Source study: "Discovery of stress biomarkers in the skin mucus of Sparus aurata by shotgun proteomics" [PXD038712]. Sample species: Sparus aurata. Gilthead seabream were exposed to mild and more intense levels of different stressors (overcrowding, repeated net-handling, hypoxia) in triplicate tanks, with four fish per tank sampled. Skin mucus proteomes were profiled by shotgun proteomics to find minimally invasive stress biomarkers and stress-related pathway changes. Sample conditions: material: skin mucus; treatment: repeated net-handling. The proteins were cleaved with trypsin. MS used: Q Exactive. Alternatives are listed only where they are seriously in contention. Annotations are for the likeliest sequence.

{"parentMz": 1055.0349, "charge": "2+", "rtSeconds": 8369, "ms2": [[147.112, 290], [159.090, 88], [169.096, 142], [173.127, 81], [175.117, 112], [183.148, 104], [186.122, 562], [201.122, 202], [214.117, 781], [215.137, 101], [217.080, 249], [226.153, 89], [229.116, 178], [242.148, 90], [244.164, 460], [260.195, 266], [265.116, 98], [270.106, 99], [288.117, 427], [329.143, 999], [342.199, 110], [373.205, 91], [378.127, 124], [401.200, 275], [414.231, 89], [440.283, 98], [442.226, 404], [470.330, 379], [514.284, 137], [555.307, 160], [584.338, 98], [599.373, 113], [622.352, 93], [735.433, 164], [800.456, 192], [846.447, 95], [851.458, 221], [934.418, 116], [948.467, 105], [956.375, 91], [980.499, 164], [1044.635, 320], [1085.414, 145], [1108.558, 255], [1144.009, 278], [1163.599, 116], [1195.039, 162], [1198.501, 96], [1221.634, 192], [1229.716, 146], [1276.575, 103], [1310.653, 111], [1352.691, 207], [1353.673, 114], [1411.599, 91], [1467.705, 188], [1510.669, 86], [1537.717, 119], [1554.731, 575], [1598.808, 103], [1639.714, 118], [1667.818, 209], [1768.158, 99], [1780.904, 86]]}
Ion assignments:
147.112  y1
260.195  y2
470.330  y4
599.373  y5
851.458  y7
980.499  y8
1108.558  y9
1221.634  y10
1467.705  y12
1554.731  y13
1667.818  y14
1780.904  y15
948.467  y16^2
214.117  b2
329.143  b3
442.226  b4
555.307  b5
1510.669  b13
1639.714  b14
1537.717  y13-17
186.122  a2
414.231  a4
173.127  int LS-28
201.122  int LS
229.116  int DL
242.148  int LQ
342.199  int DLL
Call: NVDLLSDMLQEHDEPILK, near certain
Mods: none; Calculated mass: 2108.0460 Da; Mass error: +4.4 ppm; Cleavages seen: 13 of 17; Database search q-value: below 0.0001; Protein's organism: Sparus aurata; Neutral mass: 2108.055 Da